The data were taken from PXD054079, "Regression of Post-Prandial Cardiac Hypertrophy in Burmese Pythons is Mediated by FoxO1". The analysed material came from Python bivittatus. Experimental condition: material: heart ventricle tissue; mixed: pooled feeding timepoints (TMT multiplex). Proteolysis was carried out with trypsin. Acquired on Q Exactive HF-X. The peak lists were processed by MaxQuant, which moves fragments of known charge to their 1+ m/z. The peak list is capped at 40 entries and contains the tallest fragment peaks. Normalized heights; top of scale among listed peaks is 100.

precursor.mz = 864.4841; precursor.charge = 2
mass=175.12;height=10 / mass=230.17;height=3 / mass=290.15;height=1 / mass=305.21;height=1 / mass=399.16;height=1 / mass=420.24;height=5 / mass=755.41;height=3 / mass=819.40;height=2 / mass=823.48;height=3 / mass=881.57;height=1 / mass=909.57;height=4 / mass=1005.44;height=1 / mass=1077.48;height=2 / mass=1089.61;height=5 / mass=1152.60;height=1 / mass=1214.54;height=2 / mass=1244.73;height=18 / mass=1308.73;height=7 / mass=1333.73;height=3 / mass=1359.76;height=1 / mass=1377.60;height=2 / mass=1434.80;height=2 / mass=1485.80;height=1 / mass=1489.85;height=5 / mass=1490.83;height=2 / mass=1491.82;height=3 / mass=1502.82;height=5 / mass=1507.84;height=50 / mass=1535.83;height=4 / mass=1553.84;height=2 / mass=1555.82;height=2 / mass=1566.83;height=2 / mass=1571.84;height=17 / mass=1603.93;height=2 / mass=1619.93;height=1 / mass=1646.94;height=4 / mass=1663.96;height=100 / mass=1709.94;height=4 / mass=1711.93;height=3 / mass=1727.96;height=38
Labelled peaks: 175.12 [y1+] | 290.15 [y2+] | 305.21 [cleaved tag] | 420.24 [b1+] | 755.41 [y7-CH4SO+] | 819.40 [y7+] | 881.57 [a3+] | 909.57 [b3+] | 1244.73 [y9-CH4SO+] | 1308.73 [y9+] | 1489.85 [b9-CH4SO+] | 1535.83 [b9-H2O+] | 1553.84 [b9+] | 1727.96 [parent+]
Peptide: (tmtpro)-DGK(tmtpro)PLAM(ox)TDR - high, 90%
Chemical formula: C61[13C]14H128N16[15N]4O23S
Theoretical neutral mass: 1726.9533 Da
Explained intensity: 31%
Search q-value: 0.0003
From protein: Titin (TTN, A0A9F5I8Y1)
Protein positions: 2634-2643
Neutral mass: 1726.954 Da